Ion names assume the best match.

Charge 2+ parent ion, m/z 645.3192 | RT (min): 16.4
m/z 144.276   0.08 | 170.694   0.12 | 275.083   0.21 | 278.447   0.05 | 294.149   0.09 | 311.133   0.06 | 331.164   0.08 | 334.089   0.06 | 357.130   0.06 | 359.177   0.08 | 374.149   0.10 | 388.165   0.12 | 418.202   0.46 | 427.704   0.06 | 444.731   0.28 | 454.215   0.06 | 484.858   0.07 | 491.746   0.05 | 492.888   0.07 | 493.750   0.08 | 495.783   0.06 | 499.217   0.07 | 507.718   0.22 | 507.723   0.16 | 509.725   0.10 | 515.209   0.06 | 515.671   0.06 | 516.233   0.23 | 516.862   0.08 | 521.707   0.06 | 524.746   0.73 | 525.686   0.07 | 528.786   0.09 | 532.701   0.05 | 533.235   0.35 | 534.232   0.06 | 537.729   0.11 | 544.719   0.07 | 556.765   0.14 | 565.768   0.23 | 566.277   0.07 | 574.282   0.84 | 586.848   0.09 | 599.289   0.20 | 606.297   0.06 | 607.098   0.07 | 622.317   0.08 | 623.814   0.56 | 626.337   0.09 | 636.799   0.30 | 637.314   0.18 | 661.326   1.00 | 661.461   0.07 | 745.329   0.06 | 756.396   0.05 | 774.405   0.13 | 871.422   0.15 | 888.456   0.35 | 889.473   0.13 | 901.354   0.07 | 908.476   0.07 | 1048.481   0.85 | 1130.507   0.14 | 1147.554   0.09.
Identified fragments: y(3) +NER = 418.202; y(4) +D = 533.235; y(5) +K = 661.326; y(5)(2+) = 331.164; y(6) +I = 774.405; y(7) +N = 888.456; y(7)(2+) = 444.731; y(8) +C(cam) = 1048.481; y(8)(2+) = 524.746; y(9) +V = 1147.554; y(9)(2+) = 574.282; b(4) = 516.233; y(6)-H2O = 756.396; y(7)-NH3 = 871.422; y(9)-NH3 = 1130.507; y(9)-NH3(2+) = 565.768; precursor-NH3(2+) = 636.799; int C(cam)N = 275.083; int VC(cam)N = 374.149; int C(cam)NI = 388.165
Candidate sequences:
- (carb)-VVC(cam)NIKDNER [0.90]
Elemental formula: C51H88N18O19S; Intensity explained: 61%; Backbone bonds with an ion: 7 of 9; Order taken from the database: N8-R10

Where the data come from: The sample was prepared from Ovis aries. Digestion enzyme: trypsin. MS used: timsTOF Pro.